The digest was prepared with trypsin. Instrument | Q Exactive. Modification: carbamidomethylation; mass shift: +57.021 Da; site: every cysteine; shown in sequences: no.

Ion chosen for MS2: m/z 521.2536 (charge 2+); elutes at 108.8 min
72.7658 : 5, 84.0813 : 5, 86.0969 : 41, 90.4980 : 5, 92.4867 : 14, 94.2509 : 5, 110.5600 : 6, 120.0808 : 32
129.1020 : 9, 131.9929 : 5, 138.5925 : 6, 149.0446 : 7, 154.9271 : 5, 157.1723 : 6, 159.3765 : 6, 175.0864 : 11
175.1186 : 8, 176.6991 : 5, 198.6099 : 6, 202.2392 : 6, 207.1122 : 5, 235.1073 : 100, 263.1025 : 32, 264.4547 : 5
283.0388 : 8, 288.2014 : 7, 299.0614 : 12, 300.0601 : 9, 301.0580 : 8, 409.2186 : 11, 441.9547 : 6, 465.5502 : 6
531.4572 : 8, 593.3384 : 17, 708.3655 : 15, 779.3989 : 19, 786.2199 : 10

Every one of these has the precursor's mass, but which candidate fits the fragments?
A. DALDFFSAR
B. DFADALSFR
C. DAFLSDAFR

Candidate B. Matched fragment ions of the b and y series: 1 for A, 6 for B and 2 for C.

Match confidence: 99%
Explained peaks: Imm-L/I = 86.0969, Imm-F = 120.0808, y1 = 175.1186, a2 = 235.1073, b2 = 263.1025, y3 = 409.2186, y5 = 593.3384, y6 = 708.3655, y7 = 779.3989